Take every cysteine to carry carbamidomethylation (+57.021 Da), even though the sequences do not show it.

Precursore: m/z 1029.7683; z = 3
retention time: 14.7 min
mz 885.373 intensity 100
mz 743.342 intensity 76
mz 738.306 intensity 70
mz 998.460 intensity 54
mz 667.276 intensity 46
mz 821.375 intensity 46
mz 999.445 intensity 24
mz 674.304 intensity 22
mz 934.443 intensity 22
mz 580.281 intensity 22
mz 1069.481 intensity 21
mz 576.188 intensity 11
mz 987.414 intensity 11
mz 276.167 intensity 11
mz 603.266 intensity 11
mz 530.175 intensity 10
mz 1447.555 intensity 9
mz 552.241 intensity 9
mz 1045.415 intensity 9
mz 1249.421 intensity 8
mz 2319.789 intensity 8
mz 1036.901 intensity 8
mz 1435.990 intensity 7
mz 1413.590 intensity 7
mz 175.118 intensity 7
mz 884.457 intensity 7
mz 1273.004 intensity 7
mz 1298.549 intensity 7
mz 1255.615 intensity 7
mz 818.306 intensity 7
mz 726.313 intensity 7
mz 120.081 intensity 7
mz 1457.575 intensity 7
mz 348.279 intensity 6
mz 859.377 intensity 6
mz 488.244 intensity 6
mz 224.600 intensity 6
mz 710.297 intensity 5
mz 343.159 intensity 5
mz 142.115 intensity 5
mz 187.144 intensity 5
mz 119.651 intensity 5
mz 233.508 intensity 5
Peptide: TLNHNYPM(ox)TDDELNDDNALFADM(ox)ETR
Confidence: 99%
Mods: oxidation on M8 and oxidation on M23; Backbone bonds with an ion: 13 of 25; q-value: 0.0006; Protein match: Protein DD3-3 (DD3-3, Q58A42); Taxon: Dictyostelium discoideum; Neutral mass: 3086.283 Da
Peaks accounted for:
mz,ion
120.08,imm F
175.12,y1
187.14,a2
276.17,y2
343.16,int. LND
488.24,y4-CH4SO
552.24,y4
580.28,b5
603.27,y5-CH4SO
667.28,y5
674.30,y6-CH4SO
726.31,b6-NH3
738.31,y6
743.34,b6
821.38,y7-CH4SO
885.37,y7
998.46,y8
1036.90,b18-NH3++
1045.42,b18++
1069.48,y9
1298.55,y11
1413.59,y12
1447.56,b12

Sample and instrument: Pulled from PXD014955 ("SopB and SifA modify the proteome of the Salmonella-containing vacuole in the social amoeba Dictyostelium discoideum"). The study's record names Dictyostelium discoideum and Salmonella enterica subsp. enterica serovar Typhimurium str. 14028S. Recorded for this sample: fraction: gel slice 1. Peptides were generated by digestion with trypsin. The fragmentation method was HCD, and the measurements were made on Q Exactive.